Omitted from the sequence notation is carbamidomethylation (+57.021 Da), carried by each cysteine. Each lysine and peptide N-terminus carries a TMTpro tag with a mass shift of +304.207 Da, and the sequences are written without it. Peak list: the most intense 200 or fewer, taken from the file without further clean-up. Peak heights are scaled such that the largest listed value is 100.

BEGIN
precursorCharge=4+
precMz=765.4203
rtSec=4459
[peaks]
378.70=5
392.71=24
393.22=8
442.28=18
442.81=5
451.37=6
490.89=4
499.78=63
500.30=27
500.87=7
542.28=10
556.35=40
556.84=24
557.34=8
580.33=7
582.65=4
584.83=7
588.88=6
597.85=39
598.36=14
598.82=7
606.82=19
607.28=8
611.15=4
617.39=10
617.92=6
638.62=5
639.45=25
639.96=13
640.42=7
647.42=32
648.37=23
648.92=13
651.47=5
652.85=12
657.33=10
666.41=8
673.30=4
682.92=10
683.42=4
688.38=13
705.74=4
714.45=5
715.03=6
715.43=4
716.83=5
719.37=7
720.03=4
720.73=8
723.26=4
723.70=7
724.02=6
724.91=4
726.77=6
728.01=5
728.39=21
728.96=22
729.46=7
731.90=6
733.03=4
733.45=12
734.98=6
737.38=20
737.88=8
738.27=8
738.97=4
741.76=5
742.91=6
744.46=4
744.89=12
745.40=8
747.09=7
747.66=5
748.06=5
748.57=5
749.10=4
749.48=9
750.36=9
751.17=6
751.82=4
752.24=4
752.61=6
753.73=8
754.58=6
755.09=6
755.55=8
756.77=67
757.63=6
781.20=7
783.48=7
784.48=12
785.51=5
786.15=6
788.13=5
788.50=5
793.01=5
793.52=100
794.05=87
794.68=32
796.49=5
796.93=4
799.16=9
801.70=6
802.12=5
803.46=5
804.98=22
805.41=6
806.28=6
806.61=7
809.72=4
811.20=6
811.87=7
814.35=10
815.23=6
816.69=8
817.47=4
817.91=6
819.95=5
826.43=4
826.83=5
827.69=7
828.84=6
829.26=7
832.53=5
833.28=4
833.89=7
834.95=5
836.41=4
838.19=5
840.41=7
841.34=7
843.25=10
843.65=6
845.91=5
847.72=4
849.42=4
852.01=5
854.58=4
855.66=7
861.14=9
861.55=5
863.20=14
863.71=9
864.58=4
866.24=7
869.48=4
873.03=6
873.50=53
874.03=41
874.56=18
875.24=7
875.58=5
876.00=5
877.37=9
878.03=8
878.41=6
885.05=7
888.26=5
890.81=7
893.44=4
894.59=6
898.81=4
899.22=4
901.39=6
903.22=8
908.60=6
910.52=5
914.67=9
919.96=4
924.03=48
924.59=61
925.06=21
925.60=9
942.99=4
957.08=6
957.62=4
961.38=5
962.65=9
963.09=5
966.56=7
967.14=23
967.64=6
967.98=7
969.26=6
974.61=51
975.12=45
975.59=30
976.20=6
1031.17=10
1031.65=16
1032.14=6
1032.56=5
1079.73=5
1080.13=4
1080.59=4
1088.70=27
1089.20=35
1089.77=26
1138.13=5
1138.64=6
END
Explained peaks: 744.89 -> y11^2+; 793.52 -> y12^2+ +P; 873.50 -> y13^2+ +C; 924.03 -> y14^2+ +T; 974.61 -> y15^2+ +T; 1031.17 -> y16^2+ +L; 647.42 -> b4; 784.48 -> b5 +H; 392.71 -> b5^2+; 442.28 -> b6^2+ +V; 499.78 -> b7^2+ +D; 556.35 -> b8^2+ +L; 606.82 -> b9^2+ +T; 657.33 -> b10^2+ +T; 737.38 -> b11^2+ +C; 1088.70 -> y17^2+ or y6-17; 785.51 -> b5 M+1
Proposed sequence: VAGDHVDLTTCPLAAGAQQEKLR
Confidence: very strong
Lower-ranked matches: n/a
Modifications: only the fixed ones; Chemical formula: C119[13C]14H222N34[15N]4O41S; Calculated monoisotopic mass: 3057.6526 Da; Mass error: -0.2 ppm; Intensity explained: 24%; Observed mass: 3057.652 Da

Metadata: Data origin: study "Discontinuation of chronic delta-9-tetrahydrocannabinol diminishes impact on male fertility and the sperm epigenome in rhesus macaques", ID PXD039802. This sample is of Macaca mulatta origin. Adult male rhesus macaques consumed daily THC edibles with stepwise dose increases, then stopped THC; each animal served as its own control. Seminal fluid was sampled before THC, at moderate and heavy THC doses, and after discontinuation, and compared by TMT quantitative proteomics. Enzyme used for proteolysis: trypsin. The mass spectrometer was Orbitrap Fusion. Expect fragment mass errors of up to 0.5 m/z.